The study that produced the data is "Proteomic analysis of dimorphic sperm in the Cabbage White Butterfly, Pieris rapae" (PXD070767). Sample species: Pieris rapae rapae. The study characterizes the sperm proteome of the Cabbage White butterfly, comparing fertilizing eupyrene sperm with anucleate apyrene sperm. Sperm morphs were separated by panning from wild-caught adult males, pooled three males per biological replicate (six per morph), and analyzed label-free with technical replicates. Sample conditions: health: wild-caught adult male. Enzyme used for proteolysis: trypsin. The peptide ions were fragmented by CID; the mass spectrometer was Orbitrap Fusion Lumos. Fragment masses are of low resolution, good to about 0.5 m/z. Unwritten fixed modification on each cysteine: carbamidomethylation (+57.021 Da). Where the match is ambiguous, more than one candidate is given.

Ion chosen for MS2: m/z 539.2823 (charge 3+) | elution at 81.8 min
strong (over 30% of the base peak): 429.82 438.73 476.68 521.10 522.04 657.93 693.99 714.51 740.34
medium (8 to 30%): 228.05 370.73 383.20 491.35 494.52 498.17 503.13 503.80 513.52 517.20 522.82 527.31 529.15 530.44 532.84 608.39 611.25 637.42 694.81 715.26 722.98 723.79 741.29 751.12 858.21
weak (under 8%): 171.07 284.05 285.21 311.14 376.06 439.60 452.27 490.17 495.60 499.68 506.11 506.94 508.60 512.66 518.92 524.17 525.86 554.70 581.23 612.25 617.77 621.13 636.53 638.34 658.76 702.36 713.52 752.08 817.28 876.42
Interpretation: AVLVDLEPGTMDSLR - 0.95
Calculated monoisotopic mass: 1614.8287 Da | Share of listed intensity explained: 35% | Cleavages seen: 7 of 14 | Protein: Tubulin beta chain (PMACD_LOCUS10921, A0A821UX18) | Residues: 63-77
Fragment ions: 490.17 [y4]; 311.14 [y5^2 +M]; 438.73 [y8^2 +PGT]; 503.13 [y9^2 +E]; 723.79 [y13^2]; 171.07 [b2 +AV]; 284.05 [b3 +L]; 383.20 [b4 +V]; 611.25 [b6 +DL]; 740.34 [b7 +E]; 370.73 [b7^2]; 429.82 [y8-H2O^2]; 608.39 [y11-H2O^2]; 657.93 [y12-H2O^2]; 498.17 [b5 or b10^2]; 741.29 [b7 iso1]